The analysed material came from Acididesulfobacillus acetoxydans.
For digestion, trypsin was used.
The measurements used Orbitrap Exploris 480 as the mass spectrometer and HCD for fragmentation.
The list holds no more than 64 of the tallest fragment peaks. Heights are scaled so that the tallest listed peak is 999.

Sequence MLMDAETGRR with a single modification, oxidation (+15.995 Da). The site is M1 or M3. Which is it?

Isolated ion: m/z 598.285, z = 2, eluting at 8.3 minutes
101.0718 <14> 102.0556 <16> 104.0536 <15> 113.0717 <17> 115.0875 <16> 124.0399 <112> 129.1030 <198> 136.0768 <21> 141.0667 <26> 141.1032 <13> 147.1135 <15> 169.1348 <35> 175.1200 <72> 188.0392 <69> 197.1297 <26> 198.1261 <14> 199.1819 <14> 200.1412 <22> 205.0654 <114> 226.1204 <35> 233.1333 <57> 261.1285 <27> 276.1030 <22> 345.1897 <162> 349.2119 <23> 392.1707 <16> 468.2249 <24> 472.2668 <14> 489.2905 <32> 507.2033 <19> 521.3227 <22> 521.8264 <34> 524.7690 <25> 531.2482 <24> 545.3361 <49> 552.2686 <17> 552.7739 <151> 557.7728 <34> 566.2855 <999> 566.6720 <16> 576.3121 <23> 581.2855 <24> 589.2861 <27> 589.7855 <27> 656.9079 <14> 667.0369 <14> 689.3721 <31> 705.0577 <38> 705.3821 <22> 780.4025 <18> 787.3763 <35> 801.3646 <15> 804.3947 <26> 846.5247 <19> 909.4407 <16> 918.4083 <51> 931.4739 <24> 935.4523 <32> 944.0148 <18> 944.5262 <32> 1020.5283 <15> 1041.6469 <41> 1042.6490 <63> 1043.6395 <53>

The assignment to M1 agrees with b2 at 261.1285, y9++ at 524.7690 and y8 at 935.4523, while the assignment to M3 does not. The modification sits at M1, so the peptide is M(+15.99)LMDAETGRR.

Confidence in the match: high
Ions assigned: E immonium at 102.0556, M immonium at 104.0536, y1 at 175.1200, b2-CH4SO at 197.1297, a2 at 233.1333, b2 at 261.1285, y6++ at 345.1897, b3 at 392.1707, y8++ at 468.2249, y4-NH3 at 472.2668, y4 at 489.2905, b4 at 507.2033, y9++ at 524.7690, p-CH4SO++ at 566.2855, p-H2O++ at 589.2861, p-H2O++ M+1 at 589.7855, y6 at 689.3721, y7-NH3 at 787.3763, y7 at 804.3947, y8-NH3 at 918.4083, y8 at 935.4523